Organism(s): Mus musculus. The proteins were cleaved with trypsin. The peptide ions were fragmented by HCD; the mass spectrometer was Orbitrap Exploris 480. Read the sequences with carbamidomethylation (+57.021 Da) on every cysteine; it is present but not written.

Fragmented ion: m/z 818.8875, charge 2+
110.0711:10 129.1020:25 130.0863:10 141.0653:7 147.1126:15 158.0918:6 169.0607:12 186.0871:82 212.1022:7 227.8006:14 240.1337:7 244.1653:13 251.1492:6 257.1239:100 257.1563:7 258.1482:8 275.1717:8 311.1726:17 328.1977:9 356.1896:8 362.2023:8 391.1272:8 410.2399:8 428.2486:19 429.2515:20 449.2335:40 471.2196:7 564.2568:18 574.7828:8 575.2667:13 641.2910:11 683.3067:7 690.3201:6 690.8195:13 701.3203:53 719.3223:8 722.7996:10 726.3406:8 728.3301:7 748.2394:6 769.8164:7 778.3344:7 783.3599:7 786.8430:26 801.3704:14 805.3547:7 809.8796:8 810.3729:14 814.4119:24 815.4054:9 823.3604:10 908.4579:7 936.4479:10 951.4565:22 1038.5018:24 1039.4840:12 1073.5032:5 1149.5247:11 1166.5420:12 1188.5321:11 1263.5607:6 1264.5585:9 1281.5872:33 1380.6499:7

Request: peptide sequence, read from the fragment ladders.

Precursor: m/z 818.8875; charge: 2+; neutral mass: 1635.760 Da.

y series, read from the C-terminus, starting from water plus a proton (19.018):
y1 147.1126: +128.0948 = K
y2 275.1717: +128.0591 = Q
y3 362.2023: +87.0306 = S
y4 449.2335: +87.0312 = S
y5 564.2568: +115.0233 = D
y6 701.3203: +137.0635 = H
y7 814.4119: +113.0916 = L/I
y8 951.4565: +137.0446 = H
y9 1038.5018: +87.0453 = S
y10 1166.5420: +128.0402 = Q
y11 1281.5872: +115.0452 = D
y12 1380.6499: +99.0627 = V
Step from the last y ion to MH+: 256.12 = a mass that would fit Q + Q

Series: b; read from: N-terminus; start: a proton (1.007):
b2 186.0871: +185.0798 = tentatively A + N, or G + Q, order unknown
b3 257.1239: +71.0368 = A
b4 356.1896: +99.0657 = V
b5 471.2196: +115.0300 = D
b 823.3604: +352.1408 = residues left unassigned
b 936.4479: +113.0875 = L/I
b 1073.5032: +137.0553 = H
b 1188.5321: +115.0289 = D

Combined: {185.0798}AVDQSHLHDSSQK. These steps give only the mass of each gap. L = Leu or Ile.

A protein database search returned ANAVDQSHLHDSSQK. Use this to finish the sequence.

- AN: calculated 185.080, observed 185.0798
Peptide mass: 1635.760 Da (calculated).

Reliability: 0.99
Ion assignments: 110.0711 (H immonium); 129.1020 (y1-H2O); 130.0863 (y1-NH3); 147.1126 (y1); 158.0918 (a2); 169.0607 (b2-NH3); 186.0871 (b2); 251.1492 (int HL); 257.1239 (b3); 258.1482 (y2-NH3); 275.1717 (y2); 328.1977 (a4); 356.1896 (b4); 362.2023 (y3); 449.2335 (y4); 471.2196 (b5); 564.2568 (y5); 574.7828 (y10-H2O^2); 575.2667 (y10-NH3^2); 641.2910 (y11^2); 683.3067 (y6-H2O); 690.8195 (y12^2); 701.3203 (y6); 726.3406 (y13^2); 783.3599 (y14^2); 805.3547 (b8-H2O); 809.8796 (prec-H2O^2); 810.3729 (prec-NH3^2); 814.4119 (y7); 823.3604 (b8); 908.4579 (a9); 936.4479 (b9); 951.4565 (y8); 1038.5018 (y9); 1073.5032 (b10); 1149.5247 (y10-NH3); 1166.5420 (y10); 1188.5321 (b11); 1263.5607 (y11-H2O); 1264.5585 (y11-NH3); 1281.5872 (y11); 1380.6499 (y12)